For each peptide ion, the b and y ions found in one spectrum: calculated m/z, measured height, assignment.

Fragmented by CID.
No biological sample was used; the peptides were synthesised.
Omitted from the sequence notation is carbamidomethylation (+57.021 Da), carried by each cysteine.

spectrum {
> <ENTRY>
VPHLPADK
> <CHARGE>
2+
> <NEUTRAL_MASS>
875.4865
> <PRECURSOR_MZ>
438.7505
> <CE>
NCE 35
[197.128, 2] b2
[334.187, 1] b3
[340.690, 100] y6 2+
[389.216, 23] y7 2+
[430.230, 15] y4
[543.314, 3] y5
[680.373, 7] y6
[730.388, 2] b7
}

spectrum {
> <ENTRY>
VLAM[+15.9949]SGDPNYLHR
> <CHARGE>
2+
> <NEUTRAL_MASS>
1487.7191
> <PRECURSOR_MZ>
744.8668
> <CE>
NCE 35
[284.197, 2] b3
[312.178, 6] y2
[425.262, 8] y3
[431.232, 4] b4
[518.264, 2] b5
[529.754, 2] y9 2+
[575.286, 1] b6
[588.325, 4] y4
[603.272, 11] y10 2+
[638.791, 34] y11 2+
[690.313, 43] b7
[695.333, 8] y12 2+
[702.368, 2] y5
[799.421, 100] y6
[901.408, 2] b9
[914.448, 6] y7
[971.469, 12] y8
[1058.501, 17] y9
[1064.472, 5] b10
[1177.556, 5] b11
[1205.537, 3] y10
[1276.574, 4] y11
[1314.615, 7] b12
}

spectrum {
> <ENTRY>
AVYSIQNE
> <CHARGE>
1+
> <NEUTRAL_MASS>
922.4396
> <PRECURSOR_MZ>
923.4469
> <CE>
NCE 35
[262.103, 1] y2
[334.176, 6] b3
[390.162, 58] y3
[421.208, 13] b4
[503.246, 17] y4
[534.292, 39] b5
[590.278, 33] y5
[662.351, 66] b6
[753.341, 100] y6
[776.394, 70] b7
}

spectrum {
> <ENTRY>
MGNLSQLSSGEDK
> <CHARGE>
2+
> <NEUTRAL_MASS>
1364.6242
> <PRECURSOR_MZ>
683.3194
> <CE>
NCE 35
[262.140, 6] y2
[303.112, 19] b3
[391.182, 2] y3
[416.196, 14] b4
[448.204, 19] y4
[475.725, 2] y9 2+
[503.228, 8] b5
[532.267, 2] y10 2+
[535.236, 36] y5
[589.288, 7] y11 2+
[617.799, 7] y12 2+
[622.268, 54] y6
[631.287, 16] b6
[735.352, 41] y7
[744.371, 16] b7
[831.403, 14] b8
[863.411, 28] y8
[918.435, 6] b9
[950.443, 100] y9
[975.456, 3] b10
[1063.527, 13] y10
[1104.499, 8] b11
[1177.570, 4] y11
[1219.526, 8] b12
[1234.591, 4] y12
}

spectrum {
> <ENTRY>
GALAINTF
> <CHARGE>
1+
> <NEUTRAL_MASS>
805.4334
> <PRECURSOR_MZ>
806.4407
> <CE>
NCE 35
[242.150, 5] b3
[267.134, 2] y2
[313.187, 31] b4
[381.177, 14] y3
[426.271, 67] b5
[494.261, 19] y4
[540.314, 31] b6
[565.298, 19] y5
[641.362, 100] b7
[678.382, 20] y6
}

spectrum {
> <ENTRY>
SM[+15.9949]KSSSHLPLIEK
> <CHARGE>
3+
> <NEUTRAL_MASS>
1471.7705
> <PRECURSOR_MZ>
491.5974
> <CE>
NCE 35
[147.113, 1] y1
[235.075, 7] b2
[276.155, 2] y2
[300.192, 6] y5 2+
[356.734, 4] y6 2+
[363.170, 3] b3
[381.166, 23] b7 2+
[389.239, 3] y3
[425.263, 8] y7 2+
[437.708, 52] b8 2+
[468.779, 2] y8 2+
[502.324, 2] y4
[512.295, 3] y9 2+
[542.776, 3] b10 2+
[555.811, 7] y10 2+
[599.376, 100] y5
[619.859, 33] y11 2+
[624.266, 2] b6
[663.840, 8] b12 2+
[712.460, 15] y6
[761.325, 8] b7
[874.409, 3] b8
}

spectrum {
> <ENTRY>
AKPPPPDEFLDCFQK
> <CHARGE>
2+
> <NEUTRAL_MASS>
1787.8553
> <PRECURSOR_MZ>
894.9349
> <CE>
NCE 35
[582.270, 3] y4
[698.316, 7] y11 2+
[746.842, 3] y12 2+
[795.369, 100] y13 2+
[1086.492, 3] y8
[1207.599, 2] b11
[1395.625, 2] y11
[1492.678, 2] y12
}

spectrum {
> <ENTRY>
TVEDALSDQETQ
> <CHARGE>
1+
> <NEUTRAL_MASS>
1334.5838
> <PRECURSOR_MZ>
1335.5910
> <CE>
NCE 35
[505.225, 3] y4
[516.230, 3] b5
[620.252, 2] y5
[629.314, 12] b6
[707.284, 12] y6
[716.346, 9] b7
[820.368, 11] y7
[831.373, 24] b8
[891.405, 7] y8
[959.432, 35] b9
[1006.432, 6] y9
[1088.474, 100] b10
[1135.475, 22] y10
[1189.522, 76] b11
}

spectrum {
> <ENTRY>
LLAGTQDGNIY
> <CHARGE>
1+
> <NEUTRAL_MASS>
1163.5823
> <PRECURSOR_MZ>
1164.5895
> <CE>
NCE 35
[466.230, 2] y4
[581.257, 2] y5
[584.340, 5] b6
[699.367, 10] b7
[709.315, 5] y6
[756.389, 2] b8
[810.363, 2] y7
[867.384, 7] y8
[870.432, 17] b9
[938.421, 28] y9
[983.516, 100] b10
}

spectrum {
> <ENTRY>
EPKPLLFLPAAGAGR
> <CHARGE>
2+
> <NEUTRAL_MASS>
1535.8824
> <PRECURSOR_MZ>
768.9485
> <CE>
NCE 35
[355.198, 2] b3
[360.199, 1] y4
[413.247, 2] b7 2+
[431.236, 1] y5
[452.250, 2] b4
[591.853, 8] y12 2+
[599.326, 23] y7
[655.901, 100] y13 2+
[678.419, 2] b6
[681.893, 11] b14 2+
[704.427, 78] y14 2+
[712.410, 15] y8
[825.487, 1] b7
[859.478, 23] y9
[938.571, 3] b8
[972.562, 11] y10
[1085.647, 1] y11
[1182.699, 33] y12
[1362.778, 2] b14
}

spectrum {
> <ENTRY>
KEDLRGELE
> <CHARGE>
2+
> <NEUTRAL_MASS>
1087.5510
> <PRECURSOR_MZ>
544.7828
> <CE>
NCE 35
[243.632, 2] b4 2+
[258.145, 7] b2
[261.145, 13] y2
[350.193, 1] b6 2+
[373.172, 24] b3
[390.187, 1] y3
[414.714, 23] b7 2+
[416.214, 1] y7 2+
[447.209, 3] y4
[471.256, 78] b8 2+
[480.735, 17] y8 2+
[486.256, 3] b4
[603.310, 9] y5
[642.357, 10] b5
[699.378, 6] b6
[716.394, 68] y6
[828.421, 21] b7
[831.421, 67] y7
[941.505, 22] b8
[960.463, 100] y8
}

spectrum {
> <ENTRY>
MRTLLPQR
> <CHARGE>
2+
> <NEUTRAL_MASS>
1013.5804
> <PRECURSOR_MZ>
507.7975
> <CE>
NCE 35
[175.119, 35] y1
[288.149, 26] b2
[303.178, 7] y2
[313.703, 2] y5 2+
[356.712, 4] b6 2+
[364.227, 4] y6 2+
[389.197, 11] b3
[400.230, 57] y3
[420.742, 7] b7 2+
[442.277, 20] y7 2+
[502.281, 11] b4
[513.314, 15] y4
[615.365, 100] b5
[626.398, 33] y5
[712.417, 9] b6
[727.446, 93] y6
[840.476, 63] b7
}

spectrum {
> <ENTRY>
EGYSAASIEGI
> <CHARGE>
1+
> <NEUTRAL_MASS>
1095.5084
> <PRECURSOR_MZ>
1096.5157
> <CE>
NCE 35
[508.204, 3] b5
[518.282, 13] y5
[579.241, 20] b6
[589.319, 10] y6
[660.356, 13] y7
[666.273, 21] b7
[747.388, 18] y8
[779.357, 42] b8
[908.400, 100] b9
[910.452, 8] y9
[965.421, 52] b10
}